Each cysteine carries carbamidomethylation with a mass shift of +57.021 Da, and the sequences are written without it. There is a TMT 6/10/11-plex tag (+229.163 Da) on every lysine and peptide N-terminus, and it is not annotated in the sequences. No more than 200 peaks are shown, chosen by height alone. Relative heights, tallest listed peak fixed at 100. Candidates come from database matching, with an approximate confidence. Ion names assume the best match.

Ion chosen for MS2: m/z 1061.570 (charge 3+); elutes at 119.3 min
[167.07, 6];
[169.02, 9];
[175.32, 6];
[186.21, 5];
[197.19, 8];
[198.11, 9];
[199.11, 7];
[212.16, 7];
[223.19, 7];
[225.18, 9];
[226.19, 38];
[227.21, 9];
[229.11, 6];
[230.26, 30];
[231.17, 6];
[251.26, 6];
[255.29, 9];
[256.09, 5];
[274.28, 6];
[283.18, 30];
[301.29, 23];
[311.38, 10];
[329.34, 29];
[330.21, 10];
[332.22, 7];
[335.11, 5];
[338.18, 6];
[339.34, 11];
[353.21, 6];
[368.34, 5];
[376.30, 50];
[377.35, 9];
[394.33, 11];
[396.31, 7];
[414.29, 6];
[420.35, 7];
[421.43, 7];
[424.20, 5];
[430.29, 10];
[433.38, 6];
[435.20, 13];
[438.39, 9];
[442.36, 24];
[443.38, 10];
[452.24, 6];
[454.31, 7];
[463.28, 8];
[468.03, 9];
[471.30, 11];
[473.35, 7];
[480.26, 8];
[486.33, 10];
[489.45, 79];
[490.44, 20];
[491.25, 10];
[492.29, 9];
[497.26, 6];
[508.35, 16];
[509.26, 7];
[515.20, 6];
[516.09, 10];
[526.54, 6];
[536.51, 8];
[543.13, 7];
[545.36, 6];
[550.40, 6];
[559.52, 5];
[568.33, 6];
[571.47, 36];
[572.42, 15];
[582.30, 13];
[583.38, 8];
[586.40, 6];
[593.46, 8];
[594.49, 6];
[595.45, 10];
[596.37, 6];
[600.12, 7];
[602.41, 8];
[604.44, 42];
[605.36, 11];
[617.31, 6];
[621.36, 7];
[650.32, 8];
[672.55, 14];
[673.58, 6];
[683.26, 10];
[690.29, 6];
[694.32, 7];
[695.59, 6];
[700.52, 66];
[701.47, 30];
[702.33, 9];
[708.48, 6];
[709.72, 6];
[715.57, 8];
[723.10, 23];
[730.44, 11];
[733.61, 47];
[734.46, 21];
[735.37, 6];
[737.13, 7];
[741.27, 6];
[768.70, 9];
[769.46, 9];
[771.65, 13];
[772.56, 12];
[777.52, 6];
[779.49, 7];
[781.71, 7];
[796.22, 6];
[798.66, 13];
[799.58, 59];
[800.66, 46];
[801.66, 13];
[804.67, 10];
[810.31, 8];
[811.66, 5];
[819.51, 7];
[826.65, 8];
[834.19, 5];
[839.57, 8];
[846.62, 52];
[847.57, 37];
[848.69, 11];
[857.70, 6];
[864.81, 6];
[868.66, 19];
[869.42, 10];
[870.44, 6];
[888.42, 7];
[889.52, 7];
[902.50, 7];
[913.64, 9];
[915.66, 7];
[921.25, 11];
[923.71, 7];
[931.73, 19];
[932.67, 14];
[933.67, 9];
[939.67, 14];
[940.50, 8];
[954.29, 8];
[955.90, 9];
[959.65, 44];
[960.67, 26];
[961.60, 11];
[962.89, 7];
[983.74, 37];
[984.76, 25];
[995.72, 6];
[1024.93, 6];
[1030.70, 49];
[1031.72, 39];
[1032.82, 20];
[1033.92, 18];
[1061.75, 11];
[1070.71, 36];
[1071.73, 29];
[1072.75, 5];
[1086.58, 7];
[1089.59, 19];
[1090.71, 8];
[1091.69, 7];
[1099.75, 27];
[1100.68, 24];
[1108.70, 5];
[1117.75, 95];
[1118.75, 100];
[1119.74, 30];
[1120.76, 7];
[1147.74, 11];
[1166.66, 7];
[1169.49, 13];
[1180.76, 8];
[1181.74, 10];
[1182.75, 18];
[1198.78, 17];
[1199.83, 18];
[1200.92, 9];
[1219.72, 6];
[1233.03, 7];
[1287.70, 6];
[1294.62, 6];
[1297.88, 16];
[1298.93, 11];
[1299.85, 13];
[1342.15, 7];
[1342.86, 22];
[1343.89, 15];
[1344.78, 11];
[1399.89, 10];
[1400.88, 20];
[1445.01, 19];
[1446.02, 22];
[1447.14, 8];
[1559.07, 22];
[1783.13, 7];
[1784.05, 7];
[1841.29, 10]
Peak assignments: 376.30: y1 +K; 489.45: y2 +L; 604.44: y3 +D; 733.61: y4 +E; 846.62: y5 +L; 983.74: y6 +H; 1070.71: y7 +S; 1198.78: y8 +Q; 1297.88: y9 +V; 1445.01: y10 +F; 723.10: y10++; 1783.13: y14; 595.45: y14+++; 329.34: b1 +V; 442.36: b2 +L; 571.47: b3 +E; 700.52: b4 +E; 799.58: b5 +V; 959.65: b6 +C; 1030.70: b7 +A; 1117.75: b8 +S; 1342.86: b10 +PQ; 1399.89: b11 +G; 777.52: b13++ +PG; 715.57: y4-H2O; 1180.76: y8-H2O; 1181.74: y8-NH3; 768.70: b13-H2O++; 301.29: a1; 672.55: a4; 377.35: y1 iso1; 490.44: y2 iso1; 572.42: b3 iso1; 605.36: y3 iso1; 701.47: b4 iso1; 734.46: y4 iso1; 960.67: b6 iso1; 1031.72: b7 iso1; 1071.73: y7 iso1; 1298.93: y9 iso1; 1343.89: b10 iso1; 1784.05: y14 iso1
Proposed peptides:
1. VLEEVCASPQGPGALFVQSHLEDLK selected as M+1, 0.85
Matched intensity: 41%
Bonds covered: 21 of 24
From protein: RRP12-like protein (RRP12, Q5JTH9)
Protein positions: 794-818
Protein's organism: Homo sapiens
Measured neutral mass: 3181.688 Da (M+1 peak)

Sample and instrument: The material is from Homo sapiens. The protease used was trypsin. Instrument: Orbitrap Fusion (fragmentation by HCD). Fragment masses are of low resolution, good to about 0.5 m/z.